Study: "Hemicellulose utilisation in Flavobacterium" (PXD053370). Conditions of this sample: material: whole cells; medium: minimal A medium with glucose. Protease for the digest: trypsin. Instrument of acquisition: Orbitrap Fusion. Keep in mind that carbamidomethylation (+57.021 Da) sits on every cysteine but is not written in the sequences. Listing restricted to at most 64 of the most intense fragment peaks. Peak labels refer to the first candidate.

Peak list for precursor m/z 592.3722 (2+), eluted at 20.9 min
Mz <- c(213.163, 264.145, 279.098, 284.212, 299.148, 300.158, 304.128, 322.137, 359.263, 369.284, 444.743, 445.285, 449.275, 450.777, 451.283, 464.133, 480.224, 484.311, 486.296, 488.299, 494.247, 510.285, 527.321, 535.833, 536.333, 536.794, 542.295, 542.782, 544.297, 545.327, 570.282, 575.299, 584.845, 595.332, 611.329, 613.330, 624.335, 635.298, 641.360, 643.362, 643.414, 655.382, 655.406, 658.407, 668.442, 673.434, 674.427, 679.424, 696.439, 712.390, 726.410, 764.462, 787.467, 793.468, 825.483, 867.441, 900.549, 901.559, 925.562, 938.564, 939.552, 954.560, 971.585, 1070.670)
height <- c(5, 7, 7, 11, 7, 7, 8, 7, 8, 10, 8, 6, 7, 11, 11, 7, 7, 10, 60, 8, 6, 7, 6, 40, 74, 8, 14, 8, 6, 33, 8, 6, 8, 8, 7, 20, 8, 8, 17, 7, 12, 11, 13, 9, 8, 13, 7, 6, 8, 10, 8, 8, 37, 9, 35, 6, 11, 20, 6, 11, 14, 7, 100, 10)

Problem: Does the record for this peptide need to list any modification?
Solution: No, none to report.

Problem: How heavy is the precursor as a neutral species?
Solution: 1182.730 Da, found by subtracting 1.00728 from the m/z and multiplying the difference by 2.

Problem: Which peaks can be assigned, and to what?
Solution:
y3: 359.263
y4: 488.299
y5: 545.327
y7: 787.467
y8: 900.549
y8²⁺: 450.777
y9: 971.585
y9²⁺: 486.296
y10: 1070.670
y10²⁺: 535.833
b2: 213.163
b7: 696.439
b8: 825.483
b9: 938.564
y5-H2O: 527.321
y6-H2O: 655.406
y9-NH3: 954.560
a7: 668.442
y8²⁺ 13C: 451.283

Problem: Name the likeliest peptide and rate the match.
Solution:
* IVALNKGEIVK, probability 0.99

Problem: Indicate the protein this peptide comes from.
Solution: Glycine betaine/carnitine/choline transport ATP-binding protein OpuCA (opuCA, A0AAC9GIX8, Flavobacterium anhuiense), residues 203 to 213; number of other genes with the same peptide: 2.

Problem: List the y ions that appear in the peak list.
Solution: y3, y4, y5, y7, y8, y9 and y10.

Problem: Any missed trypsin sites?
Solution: 1; cleavage was missed after K6.